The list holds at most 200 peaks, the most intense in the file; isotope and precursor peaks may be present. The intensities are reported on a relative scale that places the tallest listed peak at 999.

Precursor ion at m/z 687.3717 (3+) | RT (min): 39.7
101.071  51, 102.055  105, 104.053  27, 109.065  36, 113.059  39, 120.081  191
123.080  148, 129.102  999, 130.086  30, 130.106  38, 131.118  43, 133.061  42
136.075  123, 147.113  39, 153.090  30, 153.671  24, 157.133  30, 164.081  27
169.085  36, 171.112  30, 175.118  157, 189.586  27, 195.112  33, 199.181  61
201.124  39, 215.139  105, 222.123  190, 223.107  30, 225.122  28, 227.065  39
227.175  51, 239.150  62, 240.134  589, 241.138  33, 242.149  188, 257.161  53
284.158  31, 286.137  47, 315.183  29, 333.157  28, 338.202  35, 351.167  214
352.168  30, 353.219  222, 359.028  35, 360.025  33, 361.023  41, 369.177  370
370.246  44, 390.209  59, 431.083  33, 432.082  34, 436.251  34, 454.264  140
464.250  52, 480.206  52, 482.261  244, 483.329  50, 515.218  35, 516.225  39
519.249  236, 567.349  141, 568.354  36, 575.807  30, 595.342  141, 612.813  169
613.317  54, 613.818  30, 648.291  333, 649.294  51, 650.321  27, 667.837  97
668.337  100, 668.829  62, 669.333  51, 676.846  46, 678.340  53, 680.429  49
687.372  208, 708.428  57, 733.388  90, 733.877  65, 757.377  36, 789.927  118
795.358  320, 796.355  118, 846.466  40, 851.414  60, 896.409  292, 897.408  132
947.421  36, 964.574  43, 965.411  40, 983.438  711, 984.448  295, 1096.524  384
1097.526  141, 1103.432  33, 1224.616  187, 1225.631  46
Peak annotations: 101.071 Imm-Q, 102.055 Imm-E, 120.081 Imm-F, 175.118 y1+, 199.181 int LL-CO, 201.124 int LS, 222.123 b2-H2O+, 223.107 b2-NH3+, 227.175 int LL, 240.134 b2+, 241.138 b2+ M+1, 242.149 int LQ, 257.161 int QK, 351.167 b3-H2O+, 352.168 b3-H2O+ M+1, 369.177 b3+, 370.246 int LQK, 390.209 y3+, 454.264 a4+, 464.250 b4-H2O+, 482.261 b4+, 483.329 int LLQK, 519.249 y4+, 567.349 a5+, 568.354 a5+ M+1, 595.342 b5+, 612.813 y10++, 613.317 y10++ M+1, 613.818 y10++ M+2, 648.291 y5+, 649.294 y5+ M+1, 667.837 y11-H2O++, 668.337 y11-NH3++, 676.846 y11++, 680.429 a6+, 687.372 parent+++, 708.428 b6+, 733.388 y12++, 789.927 y13++, 795.358 y6+, 796.355 y6+ M+1, 846.466 y14++, 896.409 y7+, 897.408 y7+ M+1, 964.574 b8+, 983.438 y8+, 984.448 y8+ M+1, 1096.524 y9+, 1097.526 y9+ M+1, 1224.616 y10+
Suggested sequence: [Gln->pyro-Glu]-QKELLLQKLSTFEETNR - very high
Elemental formula: C91H150N24O30; Calculated monoisotopic mass: 2059.0950 Da; Precursor error: -0.8 ppm; Matched intensity: 70%; Source protein: Outer dense fiber protein 2 (ODF2, Q5BJF6); Protein positions: 252-268; Stretches of unproven order: Q1-K2, T15-N16

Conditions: Species of origin: Homo sapiens. Sample details: material: ejaculated spermatozoa. The protease here was trypsin. Dissociation method: HCD.